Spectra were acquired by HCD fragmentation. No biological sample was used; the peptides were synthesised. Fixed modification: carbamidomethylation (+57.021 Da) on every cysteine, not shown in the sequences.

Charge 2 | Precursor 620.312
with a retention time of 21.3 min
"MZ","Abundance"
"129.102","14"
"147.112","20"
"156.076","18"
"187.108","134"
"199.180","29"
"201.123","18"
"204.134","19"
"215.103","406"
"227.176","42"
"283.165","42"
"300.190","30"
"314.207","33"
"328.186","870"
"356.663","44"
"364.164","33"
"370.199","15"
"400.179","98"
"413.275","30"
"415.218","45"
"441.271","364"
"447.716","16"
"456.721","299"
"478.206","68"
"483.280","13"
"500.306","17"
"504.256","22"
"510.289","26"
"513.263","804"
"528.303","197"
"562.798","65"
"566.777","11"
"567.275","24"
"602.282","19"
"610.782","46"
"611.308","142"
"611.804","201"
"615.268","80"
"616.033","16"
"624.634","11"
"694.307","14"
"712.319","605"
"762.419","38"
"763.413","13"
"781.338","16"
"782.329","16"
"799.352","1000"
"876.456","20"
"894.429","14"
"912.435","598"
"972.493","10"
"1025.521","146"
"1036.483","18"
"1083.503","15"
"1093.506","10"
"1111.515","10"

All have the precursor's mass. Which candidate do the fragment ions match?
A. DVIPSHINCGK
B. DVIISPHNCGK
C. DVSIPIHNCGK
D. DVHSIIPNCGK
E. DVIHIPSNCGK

Choice B (DVIISPHNCGK). Looking at matched b and y ions, we get 15 for A, 22 for B, 14 for C, 12 for D and 15 for E.

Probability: 99%
Labelled peaks: y1-H2O at 129.102; y1 at 147.112; a2 at 187.108; internal-II-CO at 199.180; internal-IS at 201.123; y2 at 204.134; b2 at 215.103; internal-II at 227.176; a3 at 300.190; internal-IIS at 314.207; b3 at 328.186; y6^2+ at 356.663; y3 at 364.164; y7^2+ at 400.179; a4 at 413.275; b4 at 441.271; y8-H2O^2+ at 447.716; y8^2+ at 456.721; y4 at 478.206; a5 at 500.306; y9-H2O^2+ at 504.256; b5-H2O at 510.289; y9^2+ at 513.263; b5 at 528.303; y10^2+ at 562.798; parent-H2O^2+ at 611.308; parent-H2O^2+ isotope at 611.804; y5 at 615.268; y6 at 712.319; b7 at 762.419; y7-H2O at 781.338; y7-NH3 at 782.329; y7 at 799.352; b8 at 876.456; y8-H2O at 894.429; y8 at 912.435; y9 at 1025.521; b9 at 1036.483; b10 at 1093.506